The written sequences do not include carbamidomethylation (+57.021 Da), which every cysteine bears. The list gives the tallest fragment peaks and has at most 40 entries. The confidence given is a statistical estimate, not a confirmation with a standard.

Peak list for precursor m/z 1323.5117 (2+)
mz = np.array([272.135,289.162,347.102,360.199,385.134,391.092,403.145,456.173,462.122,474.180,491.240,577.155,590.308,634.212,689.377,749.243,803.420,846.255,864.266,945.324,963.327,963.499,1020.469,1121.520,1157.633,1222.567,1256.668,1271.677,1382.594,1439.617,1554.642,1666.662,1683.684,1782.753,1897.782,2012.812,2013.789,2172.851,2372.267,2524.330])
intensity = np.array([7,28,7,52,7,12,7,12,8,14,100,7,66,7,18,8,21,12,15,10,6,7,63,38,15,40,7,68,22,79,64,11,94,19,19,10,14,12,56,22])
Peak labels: 289.162: y2 | 360.199: y3 | 491.240: y4 | 590.308: y5 | 689.377: y6 | 803.420: y7 | 1020.469: y9 | 1121.520: y10 | 1222.567: y11 | 1382.594: y12 | 1439.617: y13 | 1554.642: y14 | 1683.684: y15 | 1782.753: y16 | 1897.782: y17 | 2012.812: y18 | 2172.851: y19 | 403.145: b4 | 474.180: b5 | 634.212: b6 | 749.243: b7 | 864.266: b8 | 963.327: b9 | 272.135: y2-NH3 | 1666.662: y15-NH3 | 385.134: b4-H2O | 456.173: b5-H2O | 846.255: b8-H2O | 945.324: b9-H2O | 347.102: internal DAC | 391.092: internal CDD
Match: SAEDACDDVEDGCTTGCNVVMANR
Estimated confidence: 99%
Modified residues: only the fixed ones; Monoisotopic mass: 2645.0098 Da; Explained intensity: 81%; Bond coverage: 18 of 23; Protein: TCTP domain-containing protein (NEMVEDRAFT_v1g132059, A7SUA9); Taxon: Nematostella vectensis; Measured neutral mass: 2645.009 Da; Residues whose order the peaks leave open: S1-D4, G16-C17, N23-R24

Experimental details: The sample is from Nematostella vectensis. Proteolytic enzyme: trypsin. Spectra from Q Exactive. The peak lists were processed by MaxQuant, which moves fragments of known charge to their 1+ m/z.